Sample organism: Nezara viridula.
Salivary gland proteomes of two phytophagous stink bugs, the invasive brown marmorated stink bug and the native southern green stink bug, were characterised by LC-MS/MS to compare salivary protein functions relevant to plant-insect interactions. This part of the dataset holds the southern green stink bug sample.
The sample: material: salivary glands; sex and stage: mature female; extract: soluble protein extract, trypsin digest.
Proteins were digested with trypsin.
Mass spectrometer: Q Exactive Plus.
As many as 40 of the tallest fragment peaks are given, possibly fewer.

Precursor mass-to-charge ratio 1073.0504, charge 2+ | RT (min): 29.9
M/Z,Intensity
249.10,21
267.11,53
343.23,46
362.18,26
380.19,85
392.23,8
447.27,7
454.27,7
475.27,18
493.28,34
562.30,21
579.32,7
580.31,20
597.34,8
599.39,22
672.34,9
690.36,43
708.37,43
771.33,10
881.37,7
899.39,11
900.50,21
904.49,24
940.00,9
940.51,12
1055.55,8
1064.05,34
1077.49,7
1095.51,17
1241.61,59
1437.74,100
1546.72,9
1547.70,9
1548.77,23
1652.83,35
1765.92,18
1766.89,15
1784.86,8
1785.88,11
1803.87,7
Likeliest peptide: EHLLSQPVPEDWDKQPVK
Confidence in the match: confident, 99%
Elemental formula: C97H149N25O30; Theoretical neutral mass: 2144.0902 Da; Intensity explained: 86%; From protein: Protein disulfide-isomerase (NEZAVI_LOCUS9495, A0A9P0HDX3); Residues: 354-371; Species: Nezara viridula; Measured neutral mass: 2144.086 Da; Order taken from the database: E1-H2, P7-V8, P9-D11, W12-D13, K14-Q15, P16-K18
What each peak is: 249.10 -> b2-18 | 267.11 -> b2 | 343.23 -> y3 | 362.18 -> b3-18 | 380.19 -> b3 | 454.27 -> y4-17 | 475.27 -> b4-18 | 493.28 -> b4 | 562.30 -> b5-18 | 580.31 -> b5 | 599.39 -> y5 | 690.36 -> b6-18 | 708.37 -> b6 | 771.33 -> PEDWDK internal | 900.50 -> y7 | 904.49 -> b8 | 940.00 -> y16^2 | 940.51 -> y16^2+i | 1064.05 -> precursor-18^2 | 1241.61 -> y10 | 1437.74 -> y12 | 1546.72 -> b13 | 1548.77 -> y13-17 | 1652.83 -> y14 | 1765.92 -> y15 | 1784.86 -> b15-18